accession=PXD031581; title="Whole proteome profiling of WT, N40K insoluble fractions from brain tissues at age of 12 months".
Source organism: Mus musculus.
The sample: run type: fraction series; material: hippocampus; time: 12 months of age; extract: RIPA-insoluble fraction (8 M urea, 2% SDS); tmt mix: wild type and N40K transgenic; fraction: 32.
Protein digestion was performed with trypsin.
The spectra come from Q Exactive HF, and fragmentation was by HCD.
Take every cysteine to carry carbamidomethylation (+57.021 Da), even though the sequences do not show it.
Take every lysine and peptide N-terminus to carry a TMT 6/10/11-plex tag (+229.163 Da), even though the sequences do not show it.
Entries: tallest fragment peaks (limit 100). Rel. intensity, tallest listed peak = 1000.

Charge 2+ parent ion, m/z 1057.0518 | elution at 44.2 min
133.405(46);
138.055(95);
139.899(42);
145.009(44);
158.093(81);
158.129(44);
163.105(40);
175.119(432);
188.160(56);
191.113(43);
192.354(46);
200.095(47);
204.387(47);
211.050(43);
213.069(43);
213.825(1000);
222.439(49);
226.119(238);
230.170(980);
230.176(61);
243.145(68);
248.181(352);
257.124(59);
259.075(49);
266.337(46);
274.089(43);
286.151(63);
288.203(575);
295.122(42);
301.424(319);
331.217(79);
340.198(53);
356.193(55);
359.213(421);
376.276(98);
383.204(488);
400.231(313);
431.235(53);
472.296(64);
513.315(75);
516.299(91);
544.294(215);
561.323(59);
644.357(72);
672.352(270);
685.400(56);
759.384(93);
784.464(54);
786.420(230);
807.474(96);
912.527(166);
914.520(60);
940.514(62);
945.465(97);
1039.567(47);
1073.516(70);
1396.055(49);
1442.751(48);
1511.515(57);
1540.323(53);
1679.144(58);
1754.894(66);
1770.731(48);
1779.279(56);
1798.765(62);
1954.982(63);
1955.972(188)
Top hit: EGQQSWQQGAVATLPQR
Conf.: 99%
Modified residues: only the fixed ones
Chemical formula: C88[13C]4H146N27[15N]O29
Precursor mass error: -1.2 ppm
Cleavages seen: 12 of 16
Residues whose order the peaks leave open: G2-Q3, G9-A10, A12-T13, P15-Q16
Fragment assignments: 230.17 [cleaved tag] | 383.20 [y3-NH3+] | 175.12 [y1+] | 359.21 [b1+] | 400.23 [y3+] | 672.35 [b4+] | 544.29 [b3+] | 912.53 [y9+] | 945.47 [b6+] | 759.38 [b5+] | 516.30 [a3+] | 158.09 [y1-NH3+] | 331.22 [a1+] | 513.32 [y4+] | 644.36 [a4+] | 1073.52 [b7+] | 1754.89 [y16+] | 286.15 [y2-NH3+] | 257.12 [QGA internal] | 685.40 [y6+] | 356.19 [QGAV internal] | 784.46 [y7+]